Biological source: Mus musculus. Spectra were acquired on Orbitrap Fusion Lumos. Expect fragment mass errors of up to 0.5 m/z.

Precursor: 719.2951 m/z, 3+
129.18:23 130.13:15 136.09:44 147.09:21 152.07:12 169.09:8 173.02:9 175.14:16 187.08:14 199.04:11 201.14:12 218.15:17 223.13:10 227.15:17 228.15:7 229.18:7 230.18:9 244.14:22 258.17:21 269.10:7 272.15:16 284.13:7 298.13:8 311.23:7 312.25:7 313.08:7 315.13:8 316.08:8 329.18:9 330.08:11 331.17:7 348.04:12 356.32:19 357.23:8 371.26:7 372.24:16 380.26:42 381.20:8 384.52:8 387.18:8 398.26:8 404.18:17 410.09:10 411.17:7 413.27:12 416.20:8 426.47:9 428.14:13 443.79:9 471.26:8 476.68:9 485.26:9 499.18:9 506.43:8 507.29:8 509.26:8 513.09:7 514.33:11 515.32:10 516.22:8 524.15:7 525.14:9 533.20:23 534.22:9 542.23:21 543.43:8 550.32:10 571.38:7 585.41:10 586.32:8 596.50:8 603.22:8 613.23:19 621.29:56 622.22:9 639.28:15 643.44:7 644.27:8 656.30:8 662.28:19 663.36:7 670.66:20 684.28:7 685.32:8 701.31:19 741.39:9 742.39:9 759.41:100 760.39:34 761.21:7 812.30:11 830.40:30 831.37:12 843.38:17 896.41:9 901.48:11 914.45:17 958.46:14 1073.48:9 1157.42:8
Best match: AGEASAES[+79.9663]TGAADGAAPEEGEAK, 0.55; or AGEASAEST[+79.9663]GAADGAAPEEGEAK, 0.35; or AGEAS[+79.9663]AESTGAADGAAPEEGEAK, 0.05
Source protein: Brain acid soluble protein 1 (Basp1, Q91XV3); Position in protein: 124-146; Taxon: Mus musculus
Fragment annotation for the leading candidate: 129.18 -> b2 or y1-H2O, 147.09 -> y1, 201.14 -> y2-NH3, 218.15 -> y2, 230.18 -> a3, 258.17 -> b3, 311.23 -> b4-H2O, 329.18 -> b4, 380.26 -> y7²⁺, 387.18 -> y4-NH3, 404.18 -> y4, 416.20 -> b5, 533.20 -> y5 or b12-H2O²⁺, 542.23 -> b12²⁺, 644.27 -> y6-H2O, 662.28 -> y6, 663.36 -> y6 iso1, 685.32 -> b8-H3PO4, 741.39 -> y7-H2O, 759.41 -> y7, 760.39 -> y7 iso1, 812.30 -> b18²⁺ or y8-H2O, 830.40 -> y8, 831.37 -> y8 iso1, 843.38 -> b10-H3PO4, 901.48 -> y9, 914.45 -> y19²⁺ or b11-H3PO4, 958.46 -> y10, 1073.48 -> y11